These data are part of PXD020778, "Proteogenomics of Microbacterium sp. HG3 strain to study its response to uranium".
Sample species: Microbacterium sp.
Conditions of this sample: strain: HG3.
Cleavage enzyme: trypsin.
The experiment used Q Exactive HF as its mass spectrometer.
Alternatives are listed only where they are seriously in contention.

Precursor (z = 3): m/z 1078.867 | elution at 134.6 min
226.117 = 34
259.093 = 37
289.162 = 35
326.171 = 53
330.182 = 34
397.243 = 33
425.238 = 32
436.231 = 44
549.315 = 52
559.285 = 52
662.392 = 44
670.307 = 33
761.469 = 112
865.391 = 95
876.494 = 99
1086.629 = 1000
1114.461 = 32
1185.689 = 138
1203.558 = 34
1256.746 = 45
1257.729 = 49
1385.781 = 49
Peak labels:
y3: 289.16
y4: 436.23
y5: 549.32
y6: 662.39
y7: 761.47
y8: 876.49
y10: 1086.63
y11: 1185.69
y12: 1256.75
y13: 1385.78
b8: 865.39
b3-H2O: 330.18
b6-H2O: 559.29
int PQ: 226.12
int EE: 259.09
int PLD: 326.17
int VPLD: 425.24
int PQISED: 670.31
Interpretation: FTVSAAQC[Carbamidomethyl]PQISEDWEEAVPLDVILFGGR
How sure: 0.90
Modifications: carbamidomethylation on C8
Monoisotopic mass: 3233.5703 Da